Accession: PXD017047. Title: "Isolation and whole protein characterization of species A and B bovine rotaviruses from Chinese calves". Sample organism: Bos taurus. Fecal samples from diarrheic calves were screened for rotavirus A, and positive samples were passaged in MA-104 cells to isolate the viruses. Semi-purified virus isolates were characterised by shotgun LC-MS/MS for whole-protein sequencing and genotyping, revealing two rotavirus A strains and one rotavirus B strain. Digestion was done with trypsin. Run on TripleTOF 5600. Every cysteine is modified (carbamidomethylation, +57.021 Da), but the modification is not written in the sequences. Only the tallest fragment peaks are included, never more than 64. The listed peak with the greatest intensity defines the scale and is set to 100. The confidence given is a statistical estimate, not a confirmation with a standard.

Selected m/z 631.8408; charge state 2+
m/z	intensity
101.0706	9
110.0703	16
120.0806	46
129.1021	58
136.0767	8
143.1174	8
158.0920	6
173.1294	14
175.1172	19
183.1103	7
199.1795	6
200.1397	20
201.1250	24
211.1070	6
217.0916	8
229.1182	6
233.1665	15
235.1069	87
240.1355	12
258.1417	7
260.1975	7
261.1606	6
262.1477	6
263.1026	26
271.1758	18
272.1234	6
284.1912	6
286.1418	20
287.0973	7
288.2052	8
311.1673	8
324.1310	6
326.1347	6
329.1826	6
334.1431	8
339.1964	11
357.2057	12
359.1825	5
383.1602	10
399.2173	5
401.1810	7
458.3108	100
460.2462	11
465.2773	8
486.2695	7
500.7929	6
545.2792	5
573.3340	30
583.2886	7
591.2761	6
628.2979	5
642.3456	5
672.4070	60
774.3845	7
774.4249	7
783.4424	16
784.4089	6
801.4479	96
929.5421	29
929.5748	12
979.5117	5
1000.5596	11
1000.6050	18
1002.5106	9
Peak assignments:
175.12  y1 +R
288.21  y2 +L
458.31  y4 +GL
573.33  y5 +D
672.41  y6 +V
801.45  y7 +E
929.54  y8 +K
465.28  y8^2
1000.56  y9 +A
500.79  y9^2
263.10  b2 +DF
334.14  b3 +A
591.28  b5 +KE
158.09  y1-NH3
271.18  y2-NH3
783.44  y7-H2O
784.41  y7-NH3
235.11  a2
200.14  int AK
201.13  int EV-CO
211.11  int EV-H2O
229.12  int EV
272.12  int VDG
286.14  int DGL
329.18  int AKE
120.08  imm. F
Peptide call: DFAKEVDGLLR
P(correct): 99%
Modifications: none; Molecular formula: C56H91N15O18; Explained intensity: 64%; Bonds covered: 8 of 10; Taxon: Bos taurus; Residues whose order the peaks leave open: D1-F2, G8-L9